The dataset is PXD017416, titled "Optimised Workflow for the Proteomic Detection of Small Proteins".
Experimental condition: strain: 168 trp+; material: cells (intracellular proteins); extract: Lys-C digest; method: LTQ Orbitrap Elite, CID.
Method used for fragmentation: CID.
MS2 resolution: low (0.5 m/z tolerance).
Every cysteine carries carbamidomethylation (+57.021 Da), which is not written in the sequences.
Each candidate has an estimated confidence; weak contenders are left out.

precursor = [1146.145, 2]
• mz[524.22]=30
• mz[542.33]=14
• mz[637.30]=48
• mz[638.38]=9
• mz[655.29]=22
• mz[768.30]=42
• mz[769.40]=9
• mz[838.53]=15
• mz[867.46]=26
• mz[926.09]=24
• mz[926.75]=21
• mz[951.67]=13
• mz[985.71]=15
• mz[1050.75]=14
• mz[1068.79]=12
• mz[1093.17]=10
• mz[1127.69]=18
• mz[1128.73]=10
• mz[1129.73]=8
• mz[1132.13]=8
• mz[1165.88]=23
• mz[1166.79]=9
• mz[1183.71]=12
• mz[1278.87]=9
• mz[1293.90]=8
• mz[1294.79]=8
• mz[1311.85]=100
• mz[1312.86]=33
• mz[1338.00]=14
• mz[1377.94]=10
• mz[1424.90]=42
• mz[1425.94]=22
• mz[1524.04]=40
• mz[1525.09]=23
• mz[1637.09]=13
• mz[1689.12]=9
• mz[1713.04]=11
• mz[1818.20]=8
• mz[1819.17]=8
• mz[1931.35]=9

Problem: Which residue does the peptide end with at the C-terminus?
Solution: Lysine, symbol K.

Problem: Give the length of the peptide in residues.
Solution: 20 residues long.

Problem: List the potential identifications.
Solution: (+26.02)-EAVDTLIVIPNDRILEIVDK
Reliability: probable

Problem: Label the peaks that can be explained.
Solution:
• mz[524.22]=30 b5-H2O
• mz[542.33]=14 b5
• mz[637.30]=48 b6-H2O
• mz[638.38]=9 b6-H2O M+1
• mz[655.29]=22 b6
• mz[768.30]=42 b7
• mz[769.40]=9 b7 M+1
• mz[838.53]=15 unknown
• mz[867.46]=26 b8
• mz[926.09]=24 y16++
• mz[926.75]=21 unknown
• mz[951.67]=13 unknown
• mz[985.71]=15 y8
• mz[1050.75]=14 unknown
• mz[1068.79]=12 y19++
• mz[1093.17]=10 unknown
• mz[1127.69]=18 unknown
• mz[1128.73]=10 unknown
• mz[1129.73]=8 unknown
• mz[1132.13]=8 unknown
• mz[1165.88]=23 unknown
• mz[1166.79]=9 unknown
• mz[1183.71]=12 unknown
• mz[1278.87]=9 unknown
• mz[1293.90]=8 unknown
• mz[1294.79]=8 y11-NH3
• mz[1311.85]=100 y11
• mz[1312.86]=33 y11 M+1
• mz[1338.00]=14 unknown
• mz[1377.94]=10 unknown
• mz[1424.90]=42 y12
• mz[1425.94]=22 y12 M+1
• mz[1524.04]=40 y13
• mz[1525.09]=23 y13 M+1
• mz[1637.09]=13 y14
• mz[1689.12]=9 b15
• mz[1713.04]=11 unknown
• mz[1818.20]=8 b16
• mz[1819.17]=8 b16 M+1
• mz[1931.35]=9 unknown

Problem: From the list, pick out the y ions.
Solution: y8, y11, y12, y13, y14, y16 and y19.

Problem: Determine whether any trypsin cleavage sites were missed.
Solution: n = 1; after R13.

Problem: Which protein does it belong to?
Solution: Cell division protein FtsZ (ftsZ, P17865), residues 156 to 175.

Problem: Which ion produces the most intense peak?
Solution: You are looking at y11 at m/z 1311.85, which corresponds to the last 11 residues (PNDRILEIVDK), charge 1+.